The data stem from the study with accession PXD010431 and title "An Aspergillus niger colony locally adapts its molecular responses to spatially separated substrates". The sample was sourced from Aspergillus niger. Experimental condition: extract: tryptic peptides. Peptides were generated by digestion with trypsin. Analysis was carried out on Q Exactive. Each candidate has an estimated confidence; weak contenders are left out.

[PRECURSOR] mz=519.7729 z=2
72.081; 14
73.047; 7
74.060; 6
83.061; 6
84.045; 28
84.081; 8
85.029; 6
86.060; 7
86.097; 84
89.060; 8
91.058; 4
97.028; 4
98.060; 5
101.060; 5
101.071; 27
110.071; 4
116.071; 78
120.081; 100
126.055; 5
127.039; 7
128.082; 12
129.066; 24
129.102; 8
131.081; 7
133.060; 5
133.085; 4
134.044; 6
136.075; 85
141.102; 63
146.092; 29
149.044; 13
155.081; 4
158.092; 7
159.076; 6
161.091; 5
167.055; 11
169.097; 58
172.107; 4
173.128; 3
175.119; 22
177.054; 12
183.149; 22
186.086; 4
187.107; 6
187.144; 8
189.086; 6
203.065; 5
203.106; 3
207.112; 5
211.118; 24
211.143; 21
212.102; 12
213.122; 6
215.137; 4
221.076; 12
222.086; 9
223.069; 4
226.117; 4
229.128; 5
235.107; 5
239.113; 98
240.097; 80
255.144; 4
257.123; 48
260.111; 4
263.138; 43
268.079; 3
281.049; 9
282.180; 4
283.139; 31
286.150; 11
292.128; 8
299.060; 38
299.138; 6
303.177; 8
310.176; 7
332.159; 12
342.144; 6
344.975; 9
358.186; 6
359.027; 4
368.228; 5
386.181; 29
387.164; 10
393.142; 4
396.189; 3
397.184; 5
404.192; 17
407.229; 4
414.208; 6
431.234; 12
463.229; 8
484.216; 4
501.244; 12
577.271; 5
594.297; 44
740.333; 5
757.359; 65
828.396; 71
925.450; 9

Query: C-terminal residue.
R = arginine.

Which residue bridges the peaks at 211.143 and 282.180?
Measured gap 71.037 versus residue mass 71.037: a match to alanine (A).

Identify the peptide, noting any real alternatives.
1. LPAYYQQR (0.99)

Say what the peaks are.
  84.045 Imm-Q-NH3
  86.097 Imm-L/I
  101.071 Imm-Q
  136.075 Imm-Y
  158.092 y1-NH3
  175.119 y1
  183.149 a2
  211.143 b2
  282.180 b3
  286.150 y2-NH3
  303.177 y2
  332.159 internal PAY
  414.208 y3-NH3
  431.234 y3
  463.229 y7^2
  577.271 y4-NH3
  594.297 y4
  740.333 y5-NH3
  757.359 y5
  828.396 y6
  925.450 y7